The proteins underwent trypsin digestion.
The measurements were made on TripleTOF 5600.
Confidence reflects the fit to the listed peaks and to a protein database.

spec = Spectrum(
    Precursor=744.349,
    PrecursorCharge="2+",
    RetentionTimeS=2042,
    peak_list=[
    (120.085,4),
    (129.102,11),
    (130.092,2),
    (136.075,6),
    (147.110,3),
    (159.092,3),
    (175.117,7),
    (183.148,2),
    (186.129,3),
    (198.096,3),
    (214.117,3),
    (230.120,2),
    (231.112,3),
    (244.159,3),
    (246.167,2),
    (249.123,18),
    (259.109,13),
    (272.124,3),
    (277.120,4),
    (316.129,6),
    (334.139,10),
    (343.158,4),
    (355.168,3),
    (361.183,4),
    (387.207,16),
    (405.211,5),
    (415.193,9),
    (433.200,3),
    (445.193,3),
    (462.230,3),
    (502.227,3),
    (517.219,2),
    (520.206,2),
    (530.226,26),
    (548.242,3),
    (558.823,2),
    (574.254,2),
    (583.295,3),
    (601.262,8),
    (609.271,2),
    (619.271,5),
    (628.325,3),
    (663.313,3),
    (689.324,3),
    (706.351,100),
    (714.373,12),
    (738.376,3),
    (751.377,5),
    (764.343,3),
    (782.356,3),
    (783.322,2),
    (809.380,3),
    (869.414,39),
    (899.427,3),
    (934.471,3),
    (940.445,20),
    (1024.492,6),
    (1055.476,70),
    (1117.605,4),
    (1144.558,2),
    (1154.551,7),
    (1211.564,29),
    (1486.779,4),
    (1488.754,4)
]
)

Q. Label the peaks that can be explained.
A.
Y immonium	136.075
y1	175.117
a2	249.123
b2-H2O	259.109
int. GVD	272.124
b2	277.120
b3-H2O	316.129
b3	334.139
int. GVDA	343.158
y3	361.183
a4	405.211
b4-H2O	415.193
b4	433.200
y4	462.230
b5-H2O	530.226
b5	548.242
b6-H2O	601.262
b6	619.271
y6-NH3	689.324
y6	706.351
y7	869.414
y8	940.445
y9	1055.476
y10	1154.551
y11	1211.564

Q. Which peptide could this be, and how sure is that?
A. EFGVDAYPFTADR
Confidence: 90%

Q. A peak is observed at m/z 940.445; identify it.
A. m/z 940.445 corresponds to y8, i.e. the last 8 residues (AYPFTADR), charge 1+.

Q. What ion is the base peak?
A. The signal at m/z 706.351 corresponds to y6, namely the last 6 residues (PFTADR), charge 1+.

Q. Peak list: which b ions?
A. b2, b3, b4, b5 and b6.